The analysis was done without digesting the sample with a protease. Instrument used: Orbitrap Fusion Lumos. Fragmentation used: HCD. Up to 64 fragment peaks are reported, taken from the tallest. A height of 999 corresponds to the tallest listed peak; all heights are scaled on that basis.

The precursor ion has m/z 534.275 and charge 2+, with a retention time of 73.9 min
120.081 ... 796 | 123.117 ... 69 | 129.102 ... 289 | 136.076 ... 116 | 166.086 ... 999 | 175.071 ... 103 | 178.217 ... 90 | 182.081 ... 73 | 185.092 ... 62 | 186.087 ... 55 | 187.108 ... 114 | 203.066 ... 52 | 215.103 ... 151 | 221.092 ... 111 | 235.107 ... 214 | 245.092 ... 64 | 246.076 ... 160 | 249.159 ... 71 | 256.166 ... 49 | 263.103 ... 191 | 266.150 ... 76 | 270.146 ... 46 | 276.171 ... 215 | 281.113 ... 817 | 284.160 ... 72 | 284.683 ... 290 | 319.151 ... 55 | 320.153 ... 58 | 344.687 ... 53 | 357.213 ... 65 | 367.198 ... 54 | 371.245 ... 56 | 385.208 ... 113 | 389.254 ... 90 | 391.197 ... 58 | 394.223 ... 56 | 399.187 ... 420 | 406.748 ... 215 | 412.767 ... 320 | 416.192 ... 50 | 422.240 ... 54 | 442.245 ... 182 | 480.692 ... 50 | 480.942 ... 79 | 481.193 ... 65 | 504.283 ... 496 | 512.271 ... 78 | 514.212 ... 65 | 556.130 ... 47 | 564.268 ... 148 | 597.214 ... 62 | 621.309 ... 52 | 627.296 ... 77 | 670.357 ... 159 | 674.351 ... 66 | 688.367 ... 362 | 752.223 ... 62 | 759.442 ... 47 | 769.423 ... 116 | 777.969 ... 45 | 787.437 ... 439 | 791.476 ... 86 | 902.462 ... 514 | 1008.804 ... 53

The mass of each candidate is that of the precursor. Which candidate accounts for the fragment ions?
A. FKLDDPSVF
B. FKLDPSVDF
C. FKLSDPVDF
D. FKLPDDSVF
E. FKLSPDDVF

B fits best.

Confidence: almost certain, 99%
Annotation: 120.081 = imm F; 166.086 = y1; 185.092 = internal-PS; 187.108 = internal-SV; 215.103 = internal-VD; 263.103 = y2-H2O; 266.150 = internal-PSV-H2O; 276.171 = b2; 281.113 = y2; 284.160 = internal-PSV; 344.687 = b6 2+; 357.213 = internal-KLD; 371.245 = b3-H2O; 389.254 = b3; 394.223 = b7 2+; 399.187 = internal-DPSV; 504.283 = b4; 564.268 = y5; 670.357 = b6-H2O; 688.367 = b6; 759.442 = a7; 769.423 = b7-H2O; 787.437 = b7; 902.462 = b8